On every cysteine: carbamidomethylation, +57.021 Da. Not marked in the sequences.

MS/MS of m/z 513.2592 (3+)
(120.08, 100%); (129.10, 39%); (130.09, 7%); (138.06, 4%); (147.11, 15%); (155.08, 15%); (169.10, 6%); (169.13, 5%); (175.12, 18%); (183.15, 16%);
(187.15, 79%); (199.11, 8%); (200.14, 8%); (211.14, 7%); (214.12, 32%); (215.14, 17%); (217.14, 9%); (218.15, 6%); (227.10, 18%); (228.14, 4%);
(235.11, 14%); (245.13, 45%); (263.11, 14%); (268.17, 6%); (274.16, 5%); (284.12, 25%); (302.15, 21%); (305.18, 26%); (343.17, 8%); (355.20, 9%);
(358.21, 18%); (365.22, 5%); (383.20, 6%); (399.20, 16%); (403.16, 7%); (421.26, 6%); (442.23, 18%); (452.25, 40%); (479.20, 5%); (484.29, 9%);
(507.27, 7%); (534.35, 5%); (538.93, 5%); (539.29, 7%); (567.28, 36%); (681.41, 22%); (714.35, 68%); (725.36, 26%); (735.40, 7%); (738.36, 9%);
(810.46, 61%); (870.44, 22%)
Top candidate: VNLDPEGVFDFSAK - 99%
Precursor mass error: +6.3 ppm
Intensity explained: 55%
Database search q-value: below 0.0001
Residues the ladder does not order: V1-N2, L3-D4
Explained peaks: 147.11: y1 +K, 218.15: y2 +A, 305.18: y3 +S, 452.25: y4 +F, 567.28: y5 +D, 714.35: y6 +F, 870.44: y8 +GV, 214.12: b2 +VN, 442.23: b4 +LD, 539.29: b5 +P, 725.36: b7 +EG, 129.10: y1-H2O, 130.09: y1-NH3, 200.14: y2-H2O, 199.11: internal-PE-CO, 227.10: internal-PE, 228.14: internal-NL, 235.11: internal-FS, 263.11: internal-FD, 284.12: internal-PEG, 343.17: internal-NLD, 383.20: internal-PEGV, 120.08: F immonium

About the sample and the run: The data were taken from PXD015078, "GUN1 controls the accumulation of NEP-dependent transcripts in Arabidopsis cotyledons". Species of origin: Arabidopsis thaliana. Sample conditions: strain: Col-0; genotype: wild type; material: seedlings (cotyledons); treatment: lincomycin; time: 6 days after sowing; extract: soluble protein fraction. Protease for the digest: trypsin. The measurements were made on Q Exactive.